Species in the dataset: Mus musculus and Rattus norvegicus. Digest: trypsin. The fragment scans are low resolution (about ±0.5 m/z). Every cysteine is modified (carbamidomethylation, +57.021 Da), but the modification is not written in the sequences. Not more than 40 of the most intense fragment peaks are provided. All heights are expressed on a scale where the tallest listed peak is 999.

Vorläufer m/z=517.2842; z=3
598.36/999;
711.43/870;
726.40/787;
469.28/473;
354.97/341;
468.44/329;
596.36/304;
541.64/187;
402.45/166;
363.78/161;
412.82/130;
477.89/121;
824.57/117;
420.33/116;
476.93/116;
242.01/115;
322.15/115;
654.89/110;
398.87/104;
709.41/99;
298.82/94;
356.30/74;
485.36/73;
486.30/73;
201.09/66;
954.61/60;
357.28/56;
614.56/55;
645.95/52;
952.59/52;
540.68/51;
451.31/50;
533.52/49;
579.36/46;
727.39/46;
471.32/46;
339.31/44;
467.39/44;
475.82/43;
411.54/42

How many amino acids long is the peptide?
A total of 12 residues.

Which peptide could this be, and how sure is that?
LQLLQDLQEFFR
Confidence in the match: high, 99%
Competing matches: n/a

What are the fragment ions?
y4 at 598.36; b6 at 711.43; y5 at 726.40; y3 at 469.28; b4 at 468.44; b5 at 596.36; b9^2 or y8^2 at 541.64; y5^2 at 363.78; b7^2 at 412.82; y7^2 at 477.89; b7 at 824.57; y6^2 at 420.33; b8^2 at 476.93; b2 at 242.01; y2 at 322.15; y10^2 at 654.89; y5-NH3 at 709.41; b5^2 at 298.82; b6^2 at 356.30; y7 at 954.61; y10-H2O^2 at 645.95; b8 at 952.59; b5-NH3 at 579.36; y5 M+1 at 727.39

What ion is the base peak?
The peak at m/z 598.36 is the ion y4, which here means the last 4 residues (EFFR), charge 1+.

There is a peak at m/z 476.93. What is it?
The m/z 476.93 peak is b8^2, meaning the first 8 residues (LQLLQDLQ), charge 2+.